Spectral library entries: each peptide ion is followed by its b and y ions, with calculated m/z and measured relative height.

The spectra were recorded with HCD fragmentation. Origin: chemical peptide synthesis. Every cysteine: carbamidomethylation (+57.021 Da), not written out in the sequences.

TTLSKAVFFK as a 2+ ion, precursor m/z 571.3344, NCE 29
147.113 37 y1
203.103 58 b2
294.181 30 y2
316.187 5 b3
370.229 5 y6^2+
403.219 5 b4
413.745 10 y7^2+
441.250 27 y3
470.287 81 y8^2+
520.811 43 y9^2+
531.314 7 b5
540.318 50 y4
602.351 8 b6
611.355 33 y5
701.419 15 b7
739.450 26 y6
826.482 100 y7
848.488 17 b8
939.566 80 y8
995.556 8 b9
1040.614 5 y9

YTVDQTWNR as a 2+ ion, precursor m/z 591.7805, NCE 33
175.119 11 y1
265.118 45 b2
289.162 12 y2
475.241 20 y3
479.214 5 b4
576.289 34 y4
704.347 53 y5
819.374 100 y6
918.443 94 y7
1019.490 30 y8

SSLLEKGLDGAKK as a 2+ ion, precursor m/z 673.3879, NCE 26
147.113 47 y1
175.071 7 b2
275.208 13 y2
288.155 39 b3
401.239 23 b4
403.266 55 y4
473.272 8 y9^2+
518.293 9 y5
529.814 37 y10^2+
530.282 25 b5
586.356 44 y11^2+
600.335 8 b12^2+
629.872 13 y12^2+
631.377 7 y6
658.377 12 b6
688.399 77 y7
816.494 100 y8
943.509 43 b9
945.536 54 y9
1058.620 23 y10
1071.568 21 b11
1199.663 23 b12

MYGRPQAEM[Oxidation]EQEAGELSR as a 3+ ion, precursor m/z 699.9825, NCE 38
175.119 41 y1
262.151 14 y2
295.111 9 b2
375.235 35 y3
402.695 3 b7^2+
467.216 9 b8^2+
504.278 9 y4
508.234 27 b4
540.734 6 b9^2+
561.299 62 y5
632.336 100 y6
733.345 17 b6
761.379 67 y7
804.382 17 b7
889.437 34 y8
933.425 48 b8
1018.480 20 y9
1080.460 12 b9
1165.515 3 y10
1209.503 7 b10